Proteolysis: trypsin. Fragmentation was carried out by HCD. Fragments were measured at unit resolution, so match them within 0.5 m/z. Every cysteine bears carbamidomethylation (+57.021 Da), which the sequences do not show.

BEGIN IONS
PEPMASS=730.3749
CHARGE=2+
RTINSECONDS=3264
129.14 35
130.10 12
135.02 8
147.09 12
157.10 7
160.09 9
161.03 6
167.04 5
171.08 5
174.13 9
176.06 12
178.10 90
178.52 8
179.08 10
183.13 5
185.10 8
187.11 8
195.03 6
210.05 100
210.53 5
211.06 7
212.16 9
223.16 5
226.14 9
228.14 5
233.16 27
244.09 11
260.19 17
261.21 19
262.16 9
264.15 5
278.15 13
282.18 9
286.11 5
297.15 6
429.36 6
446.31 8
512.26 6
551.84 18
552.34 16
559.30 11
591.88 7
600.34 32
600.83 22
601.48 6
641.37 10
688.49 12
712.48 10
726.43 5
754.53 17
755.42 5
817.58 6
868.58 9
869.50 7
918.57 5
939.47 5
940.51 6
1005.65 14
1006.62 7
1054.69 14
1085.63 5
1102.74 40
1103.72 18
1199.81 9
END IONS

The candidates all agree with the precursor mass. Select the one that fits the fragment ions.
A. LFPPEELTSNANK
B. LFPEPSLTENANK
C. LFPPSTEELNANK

Result: C, LFPPSTEELNANK. b and y ions matched to peaks: 8 for A, 7 for B and 12 for C.

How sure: 0.99
Labelled peaks: 129.14 y1-H2O, 147.09 y1, 233.16 a2, 244.09 y2-NH3 or b2-NH3, 261.21 y2 or b2, 429.36 y4-NH3, 446.31 y4, 551.84 y10++, 559.30 y5, 600.34 y11++, 688.49 y6, 754.53 b7-H2O, 755.42 b7-H2O isotope, 817.58 y7, 918.57 y8, 1005.65 y9, 1006.62 y9 isotope, 1085.63 y10-NH3, 1102.74 y10, 1103.72 y10 isotope, 1199.81 y11 or b11